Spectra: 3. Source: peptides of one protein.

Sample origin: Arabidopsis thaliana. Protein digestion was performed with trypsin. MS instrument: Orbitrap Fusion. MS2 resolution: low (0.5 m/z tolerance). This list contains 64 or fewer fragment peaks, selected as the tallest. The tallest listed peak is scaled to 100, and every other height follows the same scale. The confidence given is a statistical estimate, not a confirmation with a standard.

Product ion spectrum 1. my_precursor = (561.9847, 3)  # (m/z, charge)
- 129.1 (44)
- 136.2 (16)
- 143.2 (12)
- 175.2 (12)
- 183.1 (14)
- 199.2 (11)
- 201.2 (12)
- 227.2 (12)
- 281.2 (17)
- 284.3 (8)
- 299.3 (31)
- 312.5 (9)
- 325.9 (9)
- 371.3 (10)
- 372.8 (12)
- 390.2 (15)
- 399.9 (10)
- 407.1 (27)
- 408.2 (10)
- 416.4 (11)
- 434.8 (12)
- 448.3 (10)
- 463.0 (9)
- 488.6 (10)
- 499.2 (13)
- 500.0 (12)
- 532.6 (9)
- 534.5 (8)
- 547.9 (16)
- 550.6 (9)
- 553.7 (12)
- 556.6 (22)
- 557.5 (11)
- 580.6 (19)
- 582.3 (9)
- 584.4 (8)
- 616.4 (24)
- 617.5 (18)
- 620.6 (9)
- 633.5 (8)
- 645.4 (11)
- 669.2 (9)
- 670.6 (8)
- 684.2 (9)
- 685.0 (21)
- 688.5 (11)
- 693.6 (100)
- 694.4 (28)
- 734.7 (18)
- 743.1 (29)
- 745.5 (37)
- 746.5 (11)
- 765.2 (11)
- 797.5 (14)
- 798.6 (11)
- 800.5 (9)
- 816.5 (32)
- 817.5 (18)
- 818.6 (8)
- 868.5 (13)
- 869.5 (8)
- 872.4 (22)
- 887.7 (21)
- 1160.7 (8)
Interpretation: KAVPEGSQAAESLLRK
Match probability: 99%
Peak assignments: 129.1 [y1-H2O+], 281.2 [b3-H2O+], 299.3 [b3+], 390.2 [b8-H2O++], 416.4 [y3+], 434.8 [b9++], 463.0 [y13+++], 580.6 [y11++], 582.3 [b6+], 616.4 [y5+], 693.6 [y13++], 743.1 [y14++], 745.5 [y6+], 746.5 [y6+ 13C], 797.5 [b8+], 816.5 [y7+], 817.5 [y7+ 13C], 868.5 [b9+], 869.5 [b9+ 13C], 887.7 [y8+]

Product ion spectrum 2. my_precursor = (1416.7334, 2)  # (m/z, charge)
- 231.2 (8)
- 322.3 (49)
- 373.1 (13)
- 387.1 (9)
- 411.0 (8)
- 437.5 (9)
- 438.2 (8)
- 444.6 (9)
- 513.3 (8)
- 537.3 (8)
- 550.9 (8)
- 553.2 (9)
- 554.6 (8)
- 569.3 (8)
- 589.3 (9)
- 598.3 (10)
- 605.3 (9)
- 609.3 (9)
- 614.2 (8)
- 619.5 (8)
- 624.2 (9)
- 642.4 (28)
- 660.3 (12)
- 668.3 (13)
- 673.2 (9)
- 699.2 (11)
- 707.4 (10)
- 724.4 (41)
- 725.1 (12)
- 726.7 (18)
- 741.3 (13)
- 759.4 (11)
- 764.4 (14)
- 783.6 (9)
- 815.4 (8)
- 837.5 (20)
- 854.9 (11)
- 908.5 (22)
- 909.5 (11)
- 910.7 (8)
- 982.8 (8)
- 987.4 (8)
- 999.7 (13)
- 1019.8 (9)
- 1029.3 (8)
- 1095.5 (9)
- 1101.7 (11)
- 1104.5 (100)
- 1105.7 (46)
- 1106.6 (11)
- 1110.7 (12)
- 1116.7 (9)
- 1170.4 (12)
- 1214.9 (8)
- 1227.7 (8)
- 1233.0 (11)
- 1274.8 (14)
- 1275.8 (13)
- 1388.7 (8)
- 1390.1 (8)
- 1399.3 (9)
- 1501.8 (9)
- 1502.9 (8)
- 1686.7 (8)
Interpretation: TTGLTDAVQTGTGQLNGIPVALGVMDFR
Match probability: 99%
Peak assignments: 322.3 [y2+], 373.1 [b4+], 589.3 [b6+], 642.4 [b7-H2O+], 660.3 [b7+], 707.4 [y6-NH3+], 724.4 [y6+], 741.3 [b8-H2O+], 759.4 [b8+], 815.4 [y15++], 837.5 [y7+], 908.5 [y8+], 909.5 [y8+ 13C], 1104.5 [y10+], 1105.7 [y10+ 13C], 1274.8 [y12+], 1275.8 [y12+ 13C], 1388.7 [y13+], 1501.8 [y14+], 1502.9 [y14+ 13C], 1686.7 [y16+]

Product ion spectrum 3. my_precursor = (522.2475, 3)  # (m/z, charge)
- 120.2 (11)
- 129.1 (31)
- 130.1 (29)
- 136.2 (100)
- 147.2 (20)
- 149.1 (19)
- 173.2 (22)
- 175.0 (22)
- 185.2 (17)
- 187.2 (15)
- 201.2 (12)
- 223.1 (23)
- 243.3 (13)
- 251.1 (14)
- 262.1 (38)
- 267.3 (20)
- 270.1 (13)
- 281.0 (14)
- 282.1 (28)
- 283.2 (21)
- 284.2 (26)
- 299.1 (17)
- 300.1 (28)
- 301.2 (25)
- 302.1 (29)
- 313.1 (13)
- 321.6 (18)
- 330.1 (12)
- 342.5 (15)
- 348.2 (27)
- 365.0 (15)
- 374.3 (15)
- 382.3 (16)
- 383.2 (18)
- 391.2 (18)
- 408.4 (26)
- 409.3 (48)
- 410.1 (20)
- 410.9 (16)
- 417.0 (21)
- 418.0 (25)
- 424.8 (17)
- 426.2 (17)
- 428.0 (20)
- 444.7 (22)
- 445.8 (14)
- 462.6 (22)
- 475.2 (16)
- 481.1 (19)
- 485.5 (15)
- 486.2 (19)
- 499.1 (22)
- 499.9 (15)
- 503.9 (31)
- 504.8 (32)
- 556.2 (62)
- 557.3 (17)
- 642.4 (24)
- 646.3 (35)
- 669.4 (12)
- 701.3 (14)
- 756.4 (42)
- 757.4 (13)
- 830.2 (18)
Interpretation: DSNKNSYSIFFDK
Match probability: 99%
Peak assignments: 120.2 [immonium F], 129.1 [y1-H2O+], 136.2 [immonium Y], 147.2 [y1+], 175.0 [a2+], 223.1 [b4++], 262.1 [y2+], 299.1 [b3-H2O+], 300.1 [b3-NH3+], 409.3 [y3+], 503.9 [y8++], 556.2 [y4+], 557.3 [y4+ 13C], 646.3 [b6+], 669.4 [y5+], 756.4 [y6+], 757.4 [y6+ 13C]

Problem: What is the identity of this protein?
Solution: Acetyl-coenzyme A carboxylase carboxyl transferase subunit beta, chloroplastic (accD, P56765).

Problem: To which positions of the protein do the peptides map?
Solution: DSNKNSYSIFFDK (88-100), TTGLTDAVQTGTGQLNGIPVALGVMDFR (303-330), KAVPEGSQAAESLLRK (442-457).

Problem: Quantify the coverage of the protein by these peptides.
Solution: 57 of 488 residues (12%).